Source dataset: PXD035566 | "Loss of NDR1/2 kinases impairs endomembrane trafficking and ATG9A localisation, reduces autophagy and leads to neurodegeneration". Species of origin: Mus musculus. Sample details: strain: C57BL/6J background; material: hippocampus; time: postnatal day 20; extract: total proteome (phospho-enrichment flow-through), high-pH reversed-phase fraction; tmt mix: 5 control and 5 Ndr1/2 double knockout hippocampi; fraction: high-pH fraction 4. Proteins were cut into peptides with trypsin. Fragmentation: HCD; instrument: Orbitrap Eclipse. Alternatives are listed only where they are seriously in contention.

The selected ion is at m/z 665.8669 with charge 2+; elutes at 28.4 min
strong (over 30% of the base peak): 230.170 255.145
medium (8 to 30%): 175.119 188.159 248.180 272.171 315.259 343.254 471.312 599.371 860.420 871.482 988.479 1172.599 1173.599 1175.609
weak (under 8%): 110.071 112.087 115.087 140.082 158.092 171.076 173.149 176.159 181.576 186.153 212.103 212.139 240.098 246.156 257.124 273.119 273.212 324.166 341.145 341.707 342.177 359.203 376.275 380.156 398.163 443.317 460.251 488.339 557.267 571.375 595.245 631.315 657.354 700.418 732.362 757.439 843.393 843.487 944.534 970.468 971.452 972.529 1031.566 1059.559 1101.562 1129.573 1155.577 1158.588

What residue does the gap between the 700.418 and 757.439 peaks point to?
Peak-to-peak difference 57.021; matches glycine (G), residue mass 57.021.

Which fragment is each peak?
175.119 [y1 +R]; 272.171 [y2 +P]; 359.203 [y3 +S]; 460.251 [y4 +T]; 631.315 [y6 +GN]; 732.362 [y7 +T]; 860.420 [y8 +Q]; 988.479 [y9 +Q]; 343.254 [b1 +[TMT6plex]-I]; 471.312 [b2 +Q]; 599.371 [b3 +Q]; 700.418 [b4 +T]; 757.439 [b5 +G]; 871.482 [b6 +N]; 972.529 [b7 +T]; 1059.559 [b8 +S]; 158.092 [y1-NH3]; 255.145 [y2-NH3]; 342.177 [y3-NH3]; 557.267 [y5-NH3]; 843.393 [y8-NH3]; 970.468 [y9-H2O]; 971.452 [y9-NH3]; 315.259 [a1]; 443.317 [a2]; 571.375 [a3]; 843.487 [a6]; 944.534 [a7]; 1031.566 [a8]; 657.354 [prec-NH3++]; 257.124 [int. QQ]; 273.119 [int. TGN]; 112.087 [R-NH3 immonium]; 230.170 [whole tag]

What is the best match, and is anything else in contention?
#1 [TMT6plex]-IQQTGNTSPR	0.99

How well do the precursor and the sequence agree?
Calculated m/z: 665.8675; error: -0.8 ppm.

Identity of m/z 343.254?
The peak at m/z 343.254 is b1: the first residue (I), charge 1+.

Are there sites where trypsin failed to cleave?
It has none.

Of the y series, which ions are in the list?
y1, y2, y3, y4, y6, y7, y8 and y9.